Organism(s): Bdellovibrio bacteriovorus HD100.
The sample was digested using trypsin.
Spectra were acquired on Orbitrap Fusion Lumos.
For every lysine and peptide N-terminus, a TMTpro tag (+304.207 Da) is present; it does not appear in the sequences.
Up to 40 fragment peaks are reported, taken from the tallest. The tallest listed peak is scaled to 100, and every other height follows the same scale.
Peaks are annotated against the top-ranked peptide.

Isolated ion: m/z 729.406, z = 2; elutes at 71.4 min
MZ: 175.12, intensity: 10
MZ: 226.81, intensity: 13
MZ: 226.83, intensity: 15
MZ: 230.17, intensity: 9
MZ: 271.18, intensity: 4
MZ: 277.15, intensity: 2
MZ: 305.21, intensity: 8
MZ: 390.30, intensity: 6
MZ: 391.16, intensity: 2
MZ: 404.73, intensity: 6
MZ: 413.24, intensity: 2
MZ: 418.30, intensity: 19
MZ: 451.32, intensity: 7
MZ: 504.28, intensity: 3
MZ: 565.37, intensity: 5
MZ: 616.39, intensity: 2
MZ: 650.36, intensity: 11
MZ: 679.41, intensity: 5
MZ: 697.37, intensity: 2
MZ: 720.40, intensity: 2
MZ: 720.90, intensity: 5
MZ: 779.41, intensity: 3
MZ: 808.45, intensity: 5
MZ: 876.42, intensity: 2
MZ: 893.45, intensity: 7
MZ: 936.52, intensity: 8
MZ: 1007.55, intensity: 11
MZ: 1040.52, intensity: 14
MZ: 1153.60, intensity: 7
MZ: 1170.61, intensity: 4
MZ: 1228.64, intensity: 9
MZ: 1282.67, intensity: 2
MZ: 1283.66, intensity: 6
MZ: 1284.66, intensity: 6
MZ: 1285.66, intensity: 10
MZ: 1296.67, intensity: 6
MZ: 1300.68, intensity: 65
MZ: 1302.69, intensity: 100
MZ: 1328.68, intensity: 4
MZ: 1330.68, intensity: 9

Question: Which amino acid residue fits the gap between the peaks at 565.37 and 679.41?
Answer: The peaks are 114.04 apart, matching asparagine (N) with residue mass 114.04.

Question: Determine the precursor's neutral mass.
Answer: 1456.797 Da, found by subtracting 1.00728 from the m/z and multiplying the difference by 2.

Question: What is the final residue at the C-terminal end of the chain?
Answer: Residue: arginine (R).

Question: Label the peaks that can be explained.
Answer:
175.12 y1
271.18 y2-NH3
305.21 cleaved tag
390.30 a1
391.16 int. FNE
418.30 b1
565.37 b2
650.36 y5
679.41 b3
720.40 precursor-H2O(2+)
720.90 precursor-NH3(2+)
779.41 y6
808.45 b4
876.42 y7-NH3
893.45 y7
936.52 b5
1007.55 b6
1040.52 y8
1170.61 b7

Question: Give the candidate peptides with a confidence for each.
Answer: LFNEQAYLR - 99%

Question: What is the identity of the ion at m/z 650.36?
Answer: The peak at m/z 650.36 is y5: the last 5 residues (QAYLR), charge 1+.

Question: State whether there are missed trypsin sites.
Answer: No.

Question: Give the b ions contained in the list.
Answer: b1, b2, b3, b4, b5, b6 and b7.